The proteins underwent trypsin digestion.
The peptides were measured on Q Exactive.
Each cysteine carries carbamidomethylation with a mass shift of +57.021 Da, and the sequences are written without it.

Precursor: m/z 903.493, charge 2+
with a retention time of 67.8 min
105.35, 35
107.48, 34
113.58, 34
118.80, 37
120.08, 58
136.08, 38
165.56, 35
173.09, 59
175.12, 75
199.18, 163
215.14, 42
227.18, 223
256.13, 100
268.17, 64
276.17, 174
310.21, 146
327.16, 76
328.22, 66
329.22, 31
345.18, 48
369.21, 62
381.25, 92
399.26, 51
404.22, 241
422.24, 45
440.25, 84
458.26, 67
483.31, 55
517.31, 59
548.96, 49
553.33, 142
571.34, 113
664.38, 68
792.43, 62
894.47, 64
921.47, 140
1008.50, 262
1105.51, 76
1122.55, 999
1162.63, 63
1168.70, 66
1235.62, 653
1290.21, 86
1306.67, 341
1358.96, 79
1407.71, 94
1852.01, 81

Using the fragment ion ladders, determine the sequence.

With m/z 903.493 and charge 2+, the precursor has a neutral mass of 1804.971 Da.

y-ion series, C-terminus onward, starting at 19.018 (water plus a proton):
y1 175.12: +156.10 = R
y2 276.17: +101.05 = T
y3 404.22: +128.05 = Q
y4 517.31: +113.09 = L/I
y5 664.38: +147.07 = F
y6 792.43: +128.05 = Q
y7 921.47: +129.04 = E
y8 1008.50: +87.03 = S
y9 1122.55: +114.05 = N
y10 1235.62: +113.07 = L/I
y11 1306.67: +71.05 = A
y12 1407.71: +101.04 = T
Going from the last y ion to the whole peptide (MH+): 398.27 = a gap, not read here

Reading the b ions from the N-terminus, with a proton (1.007) as the start:
b2 227.18: +226.17 = a mass that would fit L/I + L/I
b3 328.22: +101.04 = T
b4 399.26: +71.04 = A
b6 571.34: +172.08 = a gap, perhaps A + T

Together the steps give (226.17 Da)TATALNSEQFLQTR, with each open stretch written as its mass. L is written for L/I.

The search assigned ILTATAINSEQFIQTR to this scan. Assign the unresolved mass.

IL weighs 226.168, for the gap of 226.17.
Peptide mass: 1804.968 Da (calculated).

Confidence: very high, 99%
Annotation:
  120.08 F immonium
  173.09 int(TA)
  175.12 y1
  199.18 a2
  215.14 int(LT)
  227.18 b2
  276.17 y2
  310.21 b3-H2O
  328.22 b3
  345.18 int(TATA)
  381.25 b4-H2O
  399.26 b4
  404.22 y3
  517.31 y4
  553.33 b6-H2O
  571.34 b6
  664.38 y5
  792.43 y6
  894.47 prec-H2O^2
  921.47 y7
  1008.50 y8
  1105.51 y9-NH3
  1122.55 y9
  1235.62 y10
  1306.67 y11
  1407.71 y12